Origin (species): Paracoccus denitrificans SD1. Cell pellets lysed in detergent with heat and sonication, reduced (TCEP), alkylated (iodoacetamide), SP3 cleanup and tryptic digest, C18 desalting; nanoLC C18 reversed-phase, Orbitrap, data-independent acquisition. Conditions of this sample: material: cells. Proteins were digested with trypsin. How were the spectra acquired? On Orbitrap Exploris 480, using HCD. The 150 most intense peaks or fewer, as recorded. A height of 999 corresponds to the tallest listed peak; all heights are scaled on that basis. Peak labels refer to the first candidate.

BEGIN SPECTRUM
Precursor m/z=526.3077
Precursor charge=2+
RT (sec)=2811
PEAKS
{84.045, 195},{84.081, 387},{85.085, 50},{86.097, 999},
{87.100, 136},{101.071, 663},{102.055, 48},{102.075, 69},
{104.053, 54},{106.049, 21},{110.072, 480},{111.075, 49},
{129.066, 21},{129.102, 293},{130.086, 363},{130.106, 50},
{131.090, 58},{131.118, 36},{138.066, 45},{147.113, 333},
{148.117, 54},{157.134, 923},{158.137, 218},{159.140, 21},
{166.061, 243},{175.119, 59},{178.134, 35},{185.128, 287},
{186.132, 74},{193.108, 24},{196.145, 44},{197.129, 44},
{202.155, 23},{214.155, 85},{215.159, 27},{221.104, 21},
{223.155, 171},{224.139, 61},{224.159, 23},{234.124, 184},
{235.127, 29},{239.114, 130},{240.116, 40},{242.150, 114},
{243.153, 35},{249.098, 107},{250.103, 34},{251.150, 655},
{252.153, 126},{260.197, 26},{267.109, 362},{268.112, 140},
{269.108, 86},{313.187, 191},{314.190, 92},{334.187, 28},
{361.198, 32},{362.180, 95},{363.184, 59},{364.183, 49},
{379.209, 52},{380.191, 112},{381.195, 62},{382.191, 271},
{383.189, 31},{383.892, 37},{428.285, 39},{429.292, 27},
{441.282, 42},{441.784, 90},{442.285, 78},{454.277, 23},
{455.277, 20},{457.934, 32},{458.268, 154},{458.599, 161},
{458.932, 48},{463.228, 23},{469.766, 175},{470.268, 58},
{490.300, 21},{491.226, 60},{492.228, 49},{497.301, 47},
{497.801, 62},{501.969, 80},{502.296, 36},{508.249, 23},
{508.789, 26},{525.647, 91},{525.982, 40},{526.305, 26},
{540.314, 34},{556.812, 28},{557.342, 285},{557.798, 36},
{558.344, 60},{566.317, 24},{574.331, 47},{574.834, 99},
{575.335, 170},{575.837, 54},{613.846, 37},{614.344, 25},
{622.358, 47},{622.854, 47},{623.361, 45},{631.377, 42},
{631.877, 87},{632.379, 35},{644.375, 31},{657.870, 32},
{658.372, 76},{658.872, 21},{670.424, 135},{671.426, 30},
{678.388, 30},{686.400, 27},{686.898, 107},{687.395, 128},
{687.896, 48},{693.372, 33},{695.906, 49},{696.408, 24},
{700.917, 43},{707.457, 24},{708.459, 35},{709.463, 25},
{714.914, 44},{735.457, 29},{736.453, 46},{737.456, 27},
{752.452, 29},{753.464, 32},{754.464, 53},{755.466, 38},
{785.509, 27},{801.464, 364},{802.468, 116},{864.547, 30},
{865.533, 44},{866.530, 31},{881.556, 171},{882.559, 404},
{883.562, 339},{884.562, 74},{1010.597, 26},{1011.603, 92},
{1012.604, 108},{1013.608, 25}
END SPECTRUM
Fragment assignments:
ion	m/z
imm(L/I)	86.097
b2	251.150
imm(H)	110.072
y7	801.464
y5	557.342
b3	382.191
y8++	469.766
a2	223.155
imm(L/I) M+1	87.100
y6	670.424
b6-H2O	687.395
b2 M+1	252.153
y7 M+1	802.468
y5 M+1	558.344
y1	175.119
y8++ M+1	470.268
imm(M)	104.053
b3-H2O	364.183
imm(H) M+1	111.075
y5-NH3	540.314
y6 M+1	671.426
precursor++	526.305
a2 M+1	224.159
Leading candidate: LHMIPLTAR (99%)
Chemical formula: C47H82N14O11S; Error: +0.0 ppm; Bonds covered: 5 of 8; Protein match: Phosphomethylpyrimidine synthase (thiC, A1B684); Residues: 304-312; Taxon: Paracoccus denitrificans; Precursor neutral mass: 1050.601 Da; Order not shown by the fragments: P5-A8
Another precursor seems to contribute: ALQLHEPSLRPALK, 3+, precursor 524.98. Ions: y1 147.113, b2 185.128, y2 260.197, b3 313.187, y4 428.285, y8 881.556, y9 1010.597